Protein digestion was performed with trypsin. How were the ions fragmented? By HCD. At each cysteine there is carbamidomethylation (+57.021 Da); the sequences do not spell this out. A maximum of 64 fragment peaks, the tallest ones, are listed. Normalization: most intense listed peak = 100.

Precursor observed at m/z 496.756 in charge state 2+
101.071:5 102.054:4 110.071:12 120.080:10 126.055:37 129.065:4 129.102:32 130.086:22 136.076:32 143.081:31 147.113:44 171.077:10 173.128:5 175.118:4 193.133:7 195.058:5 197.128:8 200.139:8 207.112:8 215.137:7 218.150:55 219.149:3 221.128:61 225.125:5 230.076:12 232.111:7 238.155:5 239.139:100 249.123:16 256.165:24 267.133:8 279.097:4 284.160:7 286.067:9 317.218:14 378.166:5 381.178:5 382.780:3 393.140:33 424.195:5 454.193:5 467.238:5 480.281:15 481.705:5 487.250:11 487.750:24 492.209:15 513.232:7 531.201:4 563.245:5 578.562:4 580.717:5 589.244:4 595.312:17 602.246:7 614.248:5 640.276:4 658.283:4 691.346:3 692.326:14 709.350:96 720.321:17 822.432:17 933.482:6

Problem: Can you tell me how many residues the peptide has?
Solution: 8 residues long.

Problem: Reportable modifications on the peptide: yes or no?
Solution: Yep: acetylation on the N-terminus.

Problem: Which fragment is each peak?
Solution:
101.071 imm(Q)
129.102 y1-H2O+
130.086 y1-NH3+
136.076 imm(Y)
143.081 a1+
147.113 y1+
171.077 b1+
200.139 y2-H2O+
218.150 y2+
230.076 int(ND)
256.165 a2+
267.133 b2-NH3+
279.097 int(DY)
284.160 b2+
317.218 y3+
378.166 int(DYV)
381.178 b3-NH3+
393.140 int(NDY)
480.281 y4+
487.750 prec-H2O++
492.209 int(NDYV)
513.232 b4+
595.312 y5+
658.283 b5-H2O+
691.346 y6-H2O+
692.326 y6-NH3+
709.350 y6+
822.432 y7+

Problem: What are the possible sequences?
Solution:
* (+42.01)-QINDYVAK | firm, 99%

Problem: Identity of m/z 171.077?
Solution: m/z 171.077 is due to b1+, that is, the first residue (Q), charge 1+.

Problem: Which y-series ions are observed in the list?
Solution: y1, y2, y3, y4, y5, y6 and y7.

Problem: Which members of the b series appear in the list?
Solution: b1, b2 and b4.

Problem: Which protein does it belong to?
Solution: Plasma serine protease inhibitor (SERPINA5, P05154), residues 171 to 178.